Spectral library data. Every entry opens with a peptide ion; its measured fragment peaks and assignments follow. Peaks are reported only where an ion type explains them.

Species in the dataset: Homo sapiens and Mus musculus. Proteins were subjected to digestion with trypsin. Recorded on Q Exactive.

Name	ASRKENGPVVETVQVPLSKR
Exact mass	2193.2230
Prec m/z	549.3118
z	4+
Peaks
	(175.119,33) "y1"
	(201.123,14) "internal TV"
	(300.694,29) "y5^2"
	(390.246,11) "y3"
	(470.255,9) "b9^2"
	(503.329,10) "y4"
	(519.787,10) "b10^2"
	(584.313,12) "b11^2"
	(600.382,100) "y5"
	(625.827,23) "b12-H2O^2"
	(634.830,24) "b12^2"
	(675.360,9) "b13-H2O^2"
	(684.370,12) "b13^2"
	(699.453,12) "y6"
	(748.394,17) "b14^2"
	(827.508,13) "y7"
	(846.466,91) "b16^2"
Est. probability: 99%

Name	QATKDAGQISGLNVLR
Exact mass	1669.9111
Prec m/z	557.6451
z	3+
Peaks
	(172.107,5) "a2"
	(175.119,10) "y1"
	(186.087,4) "internal GQ"
	(200.102,3) "b2"
	(288.202,6) "y2"
	(387.271,7) "y3"
	(391.692,7) "b8-H2O^2"
	(392.187,4) "b8-NH3^2"
	(501.314,27) "y4"
	(527.247,5) "b5-NH3"
	(551.641,4) "p-H2O^3"
	(598.283,5) "b6-NH3"
	(614.398,10) "y5"
	(655.303,6) "b7-NH3"
	(671.420,49) "y6"
	(672.327,8) "b7"
	(758.451,100) "y7"
	(782.378,9) "b8-H2O"
	(783.365,15) "b8-NH3"
	(800.387,10) "b8"
	(871.535,22) "y8"
Est. probability: 99%

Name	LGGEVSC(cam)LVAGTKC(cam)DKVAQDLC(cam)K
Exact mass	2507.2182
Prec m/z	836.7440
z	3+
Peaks
	(187.071,16) "internal GE"
	(228.134,19) "b3"
	(244.092,28) "internal QD"
	(248.070,10) "internal SC(cam)"
	(286.139,11) "internal GEV"
	(307.143,19) "y2"
	(329.181,19) "a4"
	(343.160,26) "internal GGEV"
	(357.175,38) "b4"
	(361.153,13) "internal SC(cam)L"
	(420.228,21) "y3"
	(428.251,23) "a5"
	(456.241,12) "b5"
	(535.255,15) "y4"
	(734.350,19) "y6"
	(761.867,22) "y13^2"
	(797.384,40) "y14^2"
	(799.048,15) "y22^3"
	(846.928,32) "y15^2"
	(903.459,27) "y16^2"
	(983.482,29) "y17^2"
	(1018.488,12) "y18-NH3^2"
	(1026.996,100) "y18^2"
	(1076.522,50) "y9"
	(1189.549,12) "y22-NH3^2"
	(1198.070,24) "y22^2"
	(1198.578,38) "y22^2 iso1"
	(1593.755,18) "y14"
Est. probability: 99%